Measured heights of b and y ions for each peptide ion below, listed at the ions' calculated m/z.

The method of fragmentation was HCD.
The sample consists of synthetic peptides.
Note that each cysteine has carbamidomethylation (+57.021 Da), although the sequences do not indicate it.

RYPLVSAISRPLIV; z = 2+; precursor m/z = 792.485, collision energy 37
231.170;160 (y2)
320.172;382 (b2)
441.307;110 (y4)
450.769;55 (b8(2+))
494.285;60 (b9(2+))
530.309;90 (b4)
572.335;573 (b10(2+))
629.377;194 (b5)
677.404;224 (b12(2+))
684.440;52 (y6)
716.409;93 (b6)
733.946;241 (b13(2+))
787.446;425 (b7)
797.524;87 (y7)
868.561;84 (y8)
900.530;266 (b8)
955.594;436 (y9)
987.562;176 (b9)
1054.662;340 (y10)
1167.746;119 (y11)
1264.799;1000 (y12)
1427.862;353 (y13)

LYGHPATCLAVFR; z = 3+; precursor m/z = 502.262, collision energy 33
175.119;293 (y1)
246.650;27 (y4(2+))
277.155;122 (b2)
320.166;30 (b6(2+))
322.187;288 (y2)
383.207;26 (y6(2+))
421.256;529 (y3)
433.731;16 (y7(2+))
450.705;45 (b8(2+))
471.235;155 (b4)
492.293;1000 (y4)
517.776;156 (y9(2+))
586.306;99 (y10(2+))
605.377;365 (y5)
614.816;75 (y11(2+))
639.325;57 (b6)
696.348;203 (y12(2+))
740.373;73 (b7)
765.408;135 (y6)
866.455;147 (y7)
900.403;185 (b8)
937.492;78 (y8)
1013.487;30 (b9)
1034.545;751 (y9)

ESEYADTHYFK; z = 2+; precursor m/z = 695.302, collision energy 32
147.113;291 (y1)
217.082;316 (b2)
294.181;343 (y2)
346.124;265 (b3)
348.179;25 (y5(2+))
405.693;41 (y6(2+))
441.211;90 (y7(2+))
457.245;427 (y3)
509.188;21 (b4)
522.743;251 (y8(2+))
580.225;25 (b5)
587.264;44 (y9(2+))
594.303;266 (y4)
630.780;84 (y10(2+))
695.351;552 (y5)
796.300;10 (b7)
810.378;642 (y6)
881.415;1000 (y7)
933.358;43 (b8)
1044.479;605 (y8)
1096.422;39 (b9)
1173.521;167 (y9)
1243.490;14 (b10)
1260.553;42 (y10)

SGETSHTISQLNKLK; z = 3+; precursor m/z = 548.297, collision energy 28
145.061;442 (b2)
147.113;113 (y1)
260.197;67 (y2)
274.103;223 (b3)
300.125;12 (b6(2+))
308.213;45 (y5(2+))
350.648;43 (b7(2+))
372.242;14 (y6(2+))
375.151;49 (b4)
388.292;43 (y3)
407.190;35 (b8(2+))
415.758;169 (y7(2+))
450.707;65 (b9(2+))
472.300;11 (y8(2+))
502.335;246 (y4)
514.736;19 (b10(2+))
522.824;48 (y9(2+))
571.278;44 (b11(2+))
591.354;212 (y10(2+))
599.242;18 (b6)
615.419;272 (y5)
634.870;354 (y11(2+))
685.394;1000 (y12(2+))
692.347;43 (b13(2+))
700.290;107 (b7)
743.477;108 (y6)
748.889;107 (b14(2+))
749.915;689 (y13(2+))
778.426;812 (y14(2+))
830.509;354 (y7)
900.406;53 (b9)
943.594;86 (y8)
1028.464;45 (b10)
1044.641;83 (y9)
1141.548;13 (b11)

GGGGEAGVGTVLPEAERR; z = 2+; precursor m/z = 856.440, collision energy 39
115.050;96 (b2)
172.072;106 (b3)
175.119;1000 (y1)
229.093;264 (b4)
331.220;284 (y2)
358.136;160 (b5)
429.173;116 (b6)
460.263;26 (y3)
486.194;151 (b7)
531.300;185 (y4)
535.801;40 (y9(2+))
564.312;114 (y10(2+))
585.263;118 (b8)
613.846;57 (y11(2+))
642.357;115 (y12(2+))
660.342;22 (y5)
677.875;312 (y13(2+))
742.397;26 (y14(2+))
743.332;29 (b10)
757.395;365 (y6)
770.908;46 (y15(2+))
799.418;49 (y16(2+))
827.929;16 (y17(2+))
842.400;17 (b11)
870.479;129 (y7)
955.484;21 (b12)
969.548;68 (y8)
1070.595;122 (y9)
1127.617;334 (y10)
1226.685;35 (y11)
1283.707;77 (y12)
1354.744;22 (y13)
1537.760;31 (b17)

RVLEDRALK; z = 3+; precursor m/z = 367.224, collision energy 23
147.113;166 (y1)
244.171;111 (y4(2+))
256.177;59 (b2)
260.197;15 (y2)
301.685;424 (y5(2+))
331.234;10 (y3)
369.261;79 (b3)
385.219;118 (b6(2+))
420.738;357 (b7(2+))
472.282;13 (y8(2+))
477.280;1000 (b8(2+))
498.303;264 (b4)
602.362;18 (y5)
613.330;92 (b5)
731.405;17 (y6)
844.489;20 (y7)

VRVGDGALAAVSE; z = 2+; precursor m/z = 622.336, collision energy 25
148.060;146 (y1)
235.092;1000 (y2)
256.177;19 (b2)
328.180;3 (b7(2+))
334.161;156 (y3)
384.722;70 (b8(2+))
405.198;61 (y4)
412.267;2 (b4)
420.240;503 (b9(2+))
455.759;775 (b10(2+))
476.235;38 (y5)
505.293;251 (b11(2+))
527.294;37 (b5)
548.809;214 (b12(2+))
584.315;8 (b6)
589.319;15 (y6)
655.352;59 (b7)
768.436;142 (b8)
839.473;234 (b9)
889.426;9 (y10)
910.510;664 (b10)
988.495;12 (y11)
1009.579;583 (b11)
1096.611;42 (b12)

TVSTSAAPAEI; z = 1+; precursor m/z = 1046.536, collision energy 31
201.123;56 (b2)
261.145;110 (y2)
288.155;39 (b3)
332.182;69 (y3)
389.203;18 (b4)
429.234;1000 (y4)
500.271;238 (y5)
547.272;37 (b6)
618.309;54 (b7)

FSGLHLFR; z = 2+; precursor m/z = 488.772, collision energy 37
175.119;397 (y1)
235.108;114 (b2)
286.669;939 (y4(2+))
292.129;106 (b3)
322.187;387 (y2)
343.211;107 (y5(2+))
371.722;180 (y6(2+))
415.238;388 (y7(2+))
435.271;801 (y3)
542.272;44 (b5)
572.330;1000 (y4)
655.356;63 (b6)
685.414;151 (y5)
742.436;582 (y6)
829.468;681 (y7)